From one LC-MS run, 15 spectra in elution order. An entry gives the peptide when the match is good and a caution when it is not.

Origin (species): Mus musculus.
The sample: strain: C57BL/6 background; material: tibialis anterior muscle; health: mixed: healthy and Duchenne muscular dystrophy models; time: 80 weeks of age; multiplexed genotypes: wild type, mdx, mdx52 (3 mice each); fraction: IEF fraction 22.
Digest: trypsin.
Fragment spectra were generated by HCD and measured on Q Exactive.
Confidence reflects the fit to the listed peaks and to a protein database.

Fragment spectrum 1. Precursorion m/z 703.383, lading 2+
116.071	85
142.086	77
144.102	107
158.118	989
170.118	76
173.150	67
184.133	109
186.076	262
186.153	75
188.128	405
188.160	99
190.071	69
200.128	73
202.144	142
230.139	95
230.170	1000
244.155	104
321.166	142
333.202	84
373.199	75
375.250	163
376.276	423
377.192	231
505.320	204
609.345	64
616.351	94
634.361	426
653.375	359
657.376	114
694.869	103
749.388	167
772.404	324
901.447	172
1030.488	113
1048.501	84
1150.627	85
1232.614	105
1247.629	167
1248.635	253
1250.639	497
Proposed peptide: (+229.16)-AQK(+100.02)DEEK(+229.16) (confidence 90%)
Matched intensity: 38% | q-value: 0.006 | Protein match: Tropomyosin alpha-1 chain (Tpm1, P58771) | Protein's organism: Mus musculus | Order not shown by the fragments: A1-K3
Peak labels: 376.28 = y(1), 505.32 = y(2), 634.36 = y(3), 749.39 = y(4), 657.38 = b(3), 772.40 = b(4), 901.45 = b(5), 1030.49 = b(6), 616.35 = y(3)-H2O, 694.87 = precursor-NH3(2+), 230.17 = tag ion

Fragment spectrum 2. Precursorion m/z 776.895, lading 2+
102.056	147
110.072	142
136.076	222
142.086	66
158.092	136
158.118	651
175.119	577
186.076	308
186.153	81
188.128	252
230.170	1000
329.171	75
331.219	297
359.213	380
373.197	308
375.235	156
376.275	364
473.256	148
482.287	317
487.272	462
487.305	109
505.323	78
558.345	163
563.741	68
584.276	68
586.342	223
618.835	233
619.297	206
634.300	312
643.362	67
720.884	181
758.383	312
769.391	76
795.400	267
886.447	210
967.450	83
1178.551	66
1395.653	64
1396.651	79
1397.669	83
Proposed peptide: (+229.16)-EQVGDQYQ(+0.98)TVR (confidence 95%)
Matched intensity: 53% | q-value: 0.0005 | Protein match: Laminin subunit beta-2 (Lamb2, Q61292) | Protein's organism: Mus musculus | Order not shown by the fragments: Y7-Q8, T9-V10
Peak labels: 175.12 = y(1), 375.24 = y(3), 795.40 = y(6), 967.45 = y(8), 359.21 = b(1), 487.27 = b(2), 586.34 = b(3), 643.36 = b(4), 758.38 = b(5), 886.45 = b(6), 1178.55 = b(8), 158.09 = y(1)-NH3, 331.22 = a(1), 558.35 = a(3), 102.06 = imm(E), 136.08 = imm(Y), 230.17 = tag ion

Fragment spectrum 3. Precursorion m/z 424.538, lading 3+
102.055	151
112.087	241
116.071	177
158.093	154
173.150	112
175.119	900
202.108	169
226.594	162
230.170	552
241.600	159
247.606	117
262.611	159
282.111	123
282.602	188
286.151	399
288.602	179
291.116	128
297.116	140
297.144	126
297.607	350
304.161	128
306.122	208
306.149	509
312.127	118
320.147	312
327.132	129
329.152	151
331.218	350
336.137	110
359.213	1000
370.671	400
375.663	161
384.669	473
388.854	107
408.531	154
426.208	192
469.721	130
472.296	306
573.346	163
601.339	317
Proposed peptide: (+229.16)-ELEEISER and a calcium ion in place of two protons (+37.947 Da), position not fixed by the fragments (confidence 45%); (+229.16)-ELEELSER plus a calcium ion in place of two protons (+37.947 Da), site not determined (confidence 45%)
The sequence fits with Ile and with Leu.
Peak labels, taking the likeliest candidate: 175.12 = y(1), 304.16 = y(2), 336.14 = y(5)(2+), 359.21 = b(1), 472.30 = b(2), 601.34 = b(3), 158.09 = y(1)-NH3, 286.15 = y(2)-H2O, 327.13 = y(5)-H2O(2+), 331.22 = a(1), 573.35 = a(3), 102.06 = imm(E), 112.09 = imm(R-NH3), 230.17 = tag ion

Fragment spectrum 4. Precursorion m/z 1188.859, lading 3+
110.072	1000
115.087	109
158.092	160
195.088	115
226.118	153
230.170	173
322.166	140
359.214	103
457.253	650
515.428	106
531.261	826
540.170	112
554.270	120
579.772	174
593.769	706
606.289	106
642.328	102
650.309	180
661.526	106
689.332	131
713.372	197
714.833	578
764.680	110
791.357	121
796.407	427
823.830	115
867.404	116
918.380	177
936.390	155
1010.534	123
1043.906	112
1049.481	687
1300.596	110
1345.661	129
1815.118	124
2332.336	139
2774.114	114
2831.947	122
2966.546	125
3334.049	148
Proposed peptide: (+229.16)-EGDGTC(+57.02)SLHIESTHGDDDGNYTIM(+15.99)AANPQGR at M+1 (confidence 80%); (+229.16)-EGDGTC(+57.02)SLHIESTH(+15.99)GDDDGNYTIMAANPQGR at M+1 (confidence 5%)
The peaks do not settle the modification site.
Protein match: Myopalladin (Mypn, Q5DTJ9) | Protein's organism: Mus musculus
Peak labels, taking the likeliest candidate: 457.25 = y(4), 642.33 = y(6), 713.37 = y(7), 359.21 = b(1), 531.26 = b(3), 689.33 = b(5), 936.39 = b(7), 1049.48 = b(8), 593.77 = b(9)(2+), 650.31 = b(10)(2+), 714.83 = b(11)(2+), 158.09 = y(1)-NH3, 554.27 = y(5)-NH3, 796.41 = y(8)-CH4SO, 1010.53 = y(10)-CH4SO, 918.38 = b(7)-H2O, 195.09 = int. HG, 226.12 = int. PQ, 110.07 = imm(H), 230.17 = tag ion

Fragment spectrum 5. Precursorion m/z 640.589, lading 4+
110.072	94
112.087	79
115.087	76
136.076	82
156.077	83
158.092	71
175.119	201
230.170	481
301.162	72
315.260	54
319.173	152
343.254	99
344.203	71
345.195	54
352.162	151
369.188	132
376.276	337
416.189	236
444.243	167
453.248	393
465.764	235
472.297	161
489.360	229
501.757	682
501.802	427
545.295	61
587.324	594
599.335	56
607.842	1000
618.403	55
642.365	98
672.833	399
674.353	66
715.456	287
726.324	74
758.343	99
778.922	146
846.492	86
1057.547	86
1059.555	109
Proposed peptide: (+229.16)-LEDSGRN(+0.98)NLDPDRMPEIK(+229.16) at M+1 (confidence 90%)
Matched intensity: 74% | Protein match: Ecto-ADP-ribosyltransferase 3 (Art3, Q8R2G4) | Protein's organism: Mus musculus | Order not shown by the fragments: G5-R6, N8-D10, P11-D12
Peak labels: 376.28 = y(1), 489.36 = y(2), 618.40 = y(3), 715.46 = y(4), 846.49 = y(5), 501.80 = y(6)(2+), 607.84 = y(8)(2+), 778.92 = y(11)(2+), 343.25 = b(1), 472.30 = b(2), 587.32 = b(3), 674.35 = b(4), 444.24 = b(6)(2+), 501.76 = b(7)(2+), 672.83 = b(10)(2+), 599.34 = y(8)-NH3(2+), 315.26 = a(1), 301.16 = int. SGR, 369.19 = int. PDR, 416.19 = int. DSGR, 726.32 = int. PDRMPE, 112.09 = imm(R-NH3), 230.17 = tag ion

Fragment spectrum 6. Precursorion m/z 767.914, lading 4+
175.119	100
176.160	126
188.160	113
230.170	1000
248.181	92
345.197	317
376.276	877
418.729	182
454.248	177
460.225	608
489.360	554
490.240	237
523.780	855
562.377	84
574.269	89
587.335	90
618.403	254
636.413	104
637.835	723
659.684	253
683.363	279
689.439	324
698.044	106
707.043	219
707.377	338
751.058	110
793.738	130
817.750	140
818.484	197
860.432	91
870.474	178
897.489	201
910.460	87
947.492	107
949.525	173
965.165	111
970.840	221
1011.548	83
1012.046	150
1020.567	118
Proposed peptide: (+229.16)-DDNK(+229.16)DIDSEK(+229.16)EAAMEAEIK(+229.16) at M+1 (confidence 90%)
Matched intensity: 78% | Order not shown by the fragments: K4-D5, I6-D7, S8-E11
Peak labels: 376.28 = y(1), 489.36 = y(2), 618.40 = y(3), 689.44 = y(4), 818.48 = y(5), 949.53 = y(6), 1020.57 = y(7), 897.49 = y(12)(2+), 1011.55 = y(14)(2+), 345.20 = b(1), 460.23 = b(2), 574.27 = b(3), 523.78 = b(5)(2+), 637.84 = b(7)(2+), 659.68 = b(11)(3+), 683.36 = b(12)(3+), 707.04 = b(13)(3+), 793.74 = b(15)(3+), 860.43 = b(17)(3+), 587.34 = int. DNK(+229.16), 230.17 = tag ion, 707.38 = b(13)(3+) M+1, 1012.05 = y(14)(2+) M+1

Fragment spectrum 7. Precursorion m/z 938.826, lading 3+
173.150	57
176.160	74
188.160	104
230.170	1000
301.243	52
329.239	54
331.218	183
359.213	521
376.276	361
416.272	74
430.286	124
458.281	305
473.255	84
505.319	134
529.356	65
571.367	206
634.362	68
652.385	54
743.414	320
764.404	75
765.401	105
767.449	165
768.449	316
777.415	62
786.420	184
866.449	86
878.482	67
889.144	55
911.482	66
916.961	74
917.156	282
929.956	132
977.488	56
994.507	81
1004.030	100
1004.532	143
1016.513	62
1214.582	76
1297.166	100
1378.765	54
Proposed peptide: (+229.16)-EVLGDSGEM(+15.99)DALK(+229.16)QTMEEK(+229.16) at M+1 (confidence 99%)
Matched intensity: 69% | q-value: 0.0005 | Protein match: Sodium channel protein type 4 subunit alpha (Scn4a, Q9ER60) | Protein's organism: Mus musculus | Order not shown by the fragments: G4-D5, S6-E8, M9-D10, A11-K13
Peak labels: 376.28 = y(1), 505.32 = y(2), 634.36 = y(3), 765.40 = y(4), 866.45 = y(5), 994.51 = y(6), 768.45 = y(9)(2+), 359.21 = b(1), 458.28 = b(2), 571.37 = b(3), 743.41 = b(5), 1016.51 = b(8), 977.49 = y(6)-NH3, 1214.58 = b(10)-CH4SO, 331.22 = a(1), 430.29 = a(2), 917.16 = precursor-CH4SO(3+), 230.17 = tag ion

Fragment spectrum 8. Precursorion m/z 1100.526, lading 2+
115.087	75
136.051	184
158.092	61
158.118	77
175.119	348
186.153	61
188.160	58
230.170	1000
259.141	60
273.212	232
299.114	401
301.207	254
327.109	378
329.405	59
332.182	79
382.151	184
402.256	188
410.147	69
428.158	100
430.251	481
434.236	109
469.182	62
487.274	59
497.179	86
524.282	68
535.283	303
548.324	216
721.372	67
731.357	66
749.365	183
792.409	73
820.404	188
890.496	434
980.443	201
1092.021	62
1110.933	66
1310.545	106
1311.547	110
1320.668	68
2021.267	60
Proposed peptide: (+229.16)-AETW(+31.99)AC(+57.02)ASGDLLETGTTR (confidence 90%)
Matched intensity: 65% | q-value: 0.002 | Protein match: Transforming, acidic coiled-coil containing protein 2 (Tacc2, E9Q8T1) | Protein's organism: Mus musculus | Order not shown by the fragments: T3-W4, A7-D10, L11-E13, G15-T17
Peak labels: 175.12 = y(1), 434.24 = y(4), 535.28 = y(5), 890.50 = y(8), 301.21 = b(1), 430.25 = b(2), 749.37 = b(4), 820.40 = b(5), 980.44 = b(6), 1310.55 = b(10), 158.09 = y(1)-NH3, 259.14 = y(2)-NH3, 731.36 = b(4)-H2O, 273.21 = a(1), 402.26 = a(2), 721.37 = a(4), 792.41 = a(5), 1092.02 = precursor-NH3(2+), 230.17 = tag ion, 1311.55 = b(10) M+1

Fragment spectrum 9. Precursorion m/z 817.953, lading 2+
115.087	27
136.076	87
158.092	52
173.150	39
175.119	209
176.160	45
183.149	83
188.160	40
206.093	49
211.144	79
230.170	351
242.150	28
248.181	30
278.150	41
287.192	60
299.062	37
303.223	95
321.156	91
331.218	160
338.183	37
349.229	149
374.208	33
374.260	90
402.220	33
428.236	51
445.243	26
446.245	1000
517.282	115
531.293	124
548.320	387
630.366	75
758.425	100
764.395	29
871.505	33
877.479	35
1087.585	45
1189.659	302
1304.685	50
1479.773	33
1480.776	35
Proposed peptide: (+229.16)-TN(+0.98)ALQISEPLYR (confidence 99%)
Matched intensity: 83% | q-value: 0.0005 | Protein match: Nebulin (Neb, A0A571BF58) | Protein's organism: Mus musculus | Order not shown by the fragments: S7-E8, P9-L10
Peak labels: 175.12 = y(1), 338.18 = y(2), 548.32 = y(4), 764.40 = y(6), 877.48 = y(7), 1189.66 = y(10), 1304.69 = y(11), 331.22 = b(1), 446.25 = b(2), 517.28 = b(3), 630.37 = b(4), 758.43 = b(5), 871.51 = b(6), 1087.59 = b(8), 158.09 = y(1)-NH3, 321.16 = y(2)-NH3, 531.29 = y(4)-NH3, 428.24 = b(2)-H2O, 303.22 = a(1), 183.15 = int. PL-CO, 211.14 = int. PL, 242.15 = int. LQ, 374.21 = int. PLY, 136.08 = imm(Y), 230.17 = tag ion

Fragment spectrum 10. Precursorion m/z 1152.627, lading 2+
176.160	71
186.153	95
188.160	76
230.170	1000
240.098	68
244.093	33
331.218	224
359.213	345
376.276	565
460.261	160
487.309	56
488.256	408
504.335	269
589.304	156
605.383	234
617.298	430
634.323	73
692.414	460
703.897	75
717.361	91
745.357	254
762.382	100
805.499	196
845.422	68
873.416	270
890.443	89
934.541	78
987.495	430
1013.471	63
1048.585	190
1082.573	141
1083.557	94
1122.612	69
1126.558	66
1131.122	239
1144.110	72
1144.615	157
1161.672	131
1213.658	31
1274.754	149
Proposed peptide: (+229.16)-EEEQQ(+0.98)RLINELSTQK(+229.16) (confidence 80%)
Peak labels: 376.28 = y(1), 504.34 = y(2), 605.38 = y(3), 692.41 = y(4), 805.50 = y(5), 934.54 = y(6), 1048.59 = y(7), 1161.67 = y(8), 1274.75 = y(9), 359.21 = b(1), 488.26 = b(2), 617.30 = b(3), 745.36 = b(4), 487.31 = y(2)-NH3, 1013.47 = b(6)-NH3, 1126.56 = b(7)-NH3, 331.22 = a(1), 460.26 = a(2), 589.30 = a(3), 717.36 = a(4), 1144.11 = precursor-NH3(2+), 244.09 = int. NE, 230.17 = tag ion, 1144.62 = precursor-NH3(2+) M+1

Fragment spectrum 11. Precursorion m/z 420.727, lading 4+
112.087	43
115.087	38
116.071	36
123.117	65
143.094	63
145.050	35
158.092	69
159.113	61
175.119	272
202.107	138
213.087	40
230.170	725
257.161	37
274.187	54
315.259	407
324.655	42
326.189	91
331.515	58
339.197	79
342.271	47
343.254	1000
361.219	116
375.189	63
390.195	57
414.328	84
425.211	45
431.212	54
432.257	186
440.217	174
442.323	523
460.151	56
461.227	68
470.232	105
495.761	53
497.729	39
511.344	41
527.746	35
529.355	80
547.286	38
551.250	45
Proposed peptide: (+229.16)-IVSPDLQLDASVR plus a calcium ion in place of two protons (+37.947 Da), site not determined (confidence 90%)
Protein match: Titin (Ttn, A2ASS6) | Protein's organism: Mus musculus
Peak labels: 175.12 = y(1), 274.19 = y(2), 361.22 = y(3), 432.26 = y(4), 470.23 = y(8)(2+), 527.75 = y(9)(2+), 343.25 = b(1), 442.32 = b(2), 529.36 = b(3), 158.09 = y(1)-NH3, 257.16 = y(2)-NH3, 461.23 = y(8)-H2O(2+), 511.34 = b(3)-H2O, 315.26 = a(1), 414.33 = a(2), 213.09 = int. PD, 112.09 = imm(R-NH3), 230.17 = tag ion

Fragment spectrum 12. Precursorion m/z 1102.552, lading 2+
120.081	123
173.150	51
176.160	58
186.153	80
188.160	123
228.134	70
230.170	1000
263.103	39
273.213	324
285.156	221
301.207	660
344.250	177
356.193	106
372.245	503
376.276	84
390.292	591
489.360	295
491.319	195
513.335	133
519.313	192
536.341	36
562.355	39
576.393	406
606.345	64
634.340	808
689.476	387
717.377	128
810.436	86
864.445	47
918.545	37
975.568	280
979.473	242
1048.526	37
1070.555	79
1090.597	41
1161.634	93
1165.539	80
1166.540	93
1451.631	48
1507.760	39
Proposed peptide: no confident match

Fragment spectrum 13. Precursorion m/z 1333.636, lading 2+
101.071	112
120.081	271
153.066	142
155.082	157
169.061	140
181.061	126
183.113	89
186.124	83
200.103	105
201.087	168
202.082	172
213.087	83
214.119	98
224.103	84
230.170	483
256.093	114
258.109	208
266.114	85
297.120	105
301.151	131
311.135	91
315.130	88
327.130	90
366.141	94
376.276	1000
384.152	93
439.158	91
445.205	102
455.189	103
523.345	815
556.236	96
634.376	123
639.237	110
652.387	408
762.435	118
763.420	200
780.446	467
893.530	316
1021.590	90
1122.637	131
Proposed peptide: AGAEGSSNVFSM(+15.99)FDQTQIQEFK(+229.16) (confidence 90%)
Matched intensity: 76% | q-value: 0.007 | Protein match: Myosin regulatory light chain 11 (Myl11, P97457) | Protein's organism: Mus musculus | Order not shown by the fragments: A1-A3, E4-Q15
Peak labels: 376.28 = y(1), 523.35 = y(2), 652.39 = y(3), 780.45 = y(4), 893.53 = y(5), 1021.59 = y(6), 1122.64 = y(7), 200.10 = b(3), 634.38 = y(3)-H2O, 762.44 = y(4)-H2O, 763.42 = y(4)-NH3, 311.14 = b(4)-H2O, 455.19 = b(6)-H2O, 101.07 = a(2), 186.12 = int. NV-CO, 201.09 = int. AE, 202.08 = int. SN, 214.12 = int. NV, 258.11 = int. QE, 301.15 = int. SNV, 315.13 = int. GAEG, 120.08 = imm(F), 230.17 = tag ion

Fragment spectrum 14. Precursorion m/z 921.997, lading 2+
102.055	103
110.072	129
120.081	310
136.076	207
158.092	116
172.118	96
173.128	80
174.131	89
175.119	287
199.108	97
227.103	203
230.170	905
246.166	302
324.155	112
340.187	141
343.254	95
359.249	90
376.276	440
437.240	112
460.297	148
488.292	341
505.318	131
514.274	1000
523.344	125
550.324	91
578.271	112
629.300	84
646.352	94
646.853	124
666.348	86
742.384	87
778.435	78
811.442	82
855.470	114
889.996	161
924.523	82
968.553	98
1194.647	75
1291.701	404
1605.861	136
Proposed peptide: no confident match

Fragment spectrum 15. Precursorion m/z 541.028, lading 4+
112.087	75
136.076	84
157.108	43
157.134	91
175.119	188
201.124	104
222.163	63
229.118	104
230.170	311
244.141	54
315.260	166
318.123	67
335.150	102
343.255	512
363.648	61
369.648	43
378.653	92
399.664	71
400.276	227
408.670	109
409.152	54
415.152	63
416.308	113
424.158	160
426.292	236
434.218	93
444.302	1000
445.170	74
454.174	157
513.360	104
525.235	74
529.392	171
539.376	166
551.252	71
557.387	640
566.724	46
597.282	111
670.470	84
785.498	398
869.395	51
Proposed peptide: (+229.16)-LTILDLALGDSGQYVC(+57.02)R with a calcium ion in place of two protons (+37.947 Da) (unlocalised) (confidence 90%)
Protein match: Obscurin (Obscn, A2AAJ9) | Protein's organism: Mus musculus
Peak labels: 175.12 = y(1), 335.15 = y(2), 434.22 = y(3), 597.28 = y(4), 869.40 = y(7), 343.26 = b(1), 444.30 = b(2), 557.39 = b(3), 670.47 = b(4), 785.50 = b(5), 157.11 = y(1)-H2O, 318.12 = y(2)-NH3, 426.29 = b(2)-H2O, 539.38 = b(3)-H2O, 315.26 = a(1), 416.31 = a(2), 529.39 = a(3), 201.12 = int. LD-CO, 229.12 = int. LD, 112.09 = imm(R-NH3), 136.08 = imm(Y), 230.17 = tag ion